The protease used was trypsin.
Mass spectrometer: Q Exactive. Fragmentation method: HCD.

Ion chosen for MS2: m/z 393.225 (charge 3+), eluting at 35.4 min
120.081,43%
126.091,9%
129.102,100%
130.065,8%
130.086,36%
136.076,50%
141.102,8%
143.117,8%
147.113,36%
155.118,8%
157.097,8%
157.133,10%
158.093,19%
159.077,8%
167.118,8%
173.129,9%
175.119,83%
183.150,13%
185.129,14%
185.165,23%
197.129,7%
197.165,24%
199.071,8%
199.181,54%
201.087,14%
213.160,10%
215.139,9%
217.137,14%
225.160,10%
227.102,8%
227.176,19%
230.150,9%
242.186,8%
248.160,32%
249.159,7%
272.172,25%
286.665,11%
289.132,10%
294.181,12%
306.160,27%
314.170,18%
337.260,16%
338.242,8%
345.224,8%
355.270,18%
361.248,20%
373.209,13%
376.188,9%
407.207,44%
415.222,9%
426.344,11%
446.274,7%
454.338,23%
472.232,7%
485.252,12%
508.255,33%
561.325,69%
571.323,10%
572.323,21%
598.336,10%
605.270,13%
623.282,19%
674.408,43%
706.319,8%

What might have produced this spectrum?
KLLVTDTTMR
Confidence: almost certain, 99%

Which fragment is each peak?
y1-NH3+ at 158.093, y1+ at 175.119, b2-NH3+ at 225.160, b2+ at 242.186, y2-NH3+ at 289.132, y2+ at 306.160, b3-H2O+ at 337.260, b3-NH3+ at 338.242, b3+ at 355.270, y3+ at 407.207, a4+ at 426.344, b4+ at 454.338, y4+ at 508.255, y5-H2O+ at 605.270, y5+ at 623.282, y6-H2O+ at 706.319